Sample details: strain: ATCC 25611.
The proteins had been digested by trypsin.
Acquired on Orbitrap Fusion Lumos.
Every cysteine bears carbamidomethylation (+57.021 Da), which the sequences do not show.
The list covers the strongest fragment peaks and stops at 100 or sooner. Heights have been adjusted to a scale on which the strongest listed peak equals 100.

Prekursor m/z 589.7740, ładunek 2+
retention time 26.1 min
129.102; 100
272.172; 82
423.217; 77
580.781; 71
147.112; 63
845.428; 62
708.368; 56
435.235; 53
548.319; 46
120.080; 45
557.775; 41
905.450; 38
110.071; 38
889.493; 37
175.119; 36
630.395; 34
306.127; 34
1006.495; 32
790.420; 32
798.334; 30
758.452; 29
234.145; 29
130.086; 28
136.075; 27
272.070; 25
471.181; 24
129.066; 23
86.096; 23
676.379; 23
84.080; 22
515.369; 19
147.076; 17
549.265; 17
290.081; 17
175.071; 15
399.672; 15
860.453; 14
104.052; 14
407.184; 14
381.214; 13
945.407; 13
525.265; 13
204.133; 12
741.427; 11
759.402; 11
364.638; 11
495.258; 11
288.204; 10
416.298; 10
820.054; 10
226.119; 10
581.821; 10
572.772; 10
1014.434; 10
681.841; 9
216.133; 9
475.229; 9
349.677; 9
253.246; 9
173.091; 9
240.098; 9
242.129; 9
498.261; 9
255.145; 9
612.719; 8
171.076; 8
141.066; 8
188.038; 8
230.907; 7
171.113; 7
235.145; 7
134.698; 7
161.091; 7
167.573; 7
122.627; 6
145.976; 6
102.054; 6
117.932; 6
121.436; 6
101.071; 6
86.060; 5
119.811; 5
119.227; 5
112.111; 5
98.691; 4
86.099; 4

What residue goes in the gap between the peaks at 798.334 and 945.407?
Observed 147.073, residue mass 147.068, matched to phenylalanine (F).

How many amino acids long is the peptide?
The peptide is 10 residues long.

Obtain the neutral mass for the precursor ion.
Multiplying (m/z − 1.00728) by 2 gives a neutral mass of 1177.533 Da.

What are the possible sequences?
M(ox)WHGGVNFSK
Certainty: secure

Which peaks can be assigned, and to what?
mz,ion
84.080,K-NH3 immonium
104.052,M immonium
110.071,H immonium
120.080,F immonium
129.102,y1-H2O
130.086,y1-NH3
147.112,y1
216.133,y2-H2O
234.145,y2
306.127,a2
381.214,y3
399.672,b7++
407.184,b3-CH4SO
423.217,y8++
471.181,b3
495.258,y4
557.775,precursor-CH4SO++
708.368,y7
798.334,b7
845.428,y8
945.407,b8
1014.434,b9-H2O

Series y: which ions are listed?
y1, y2, y3, y4, y7 and y8.

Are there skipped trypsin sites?
It has none.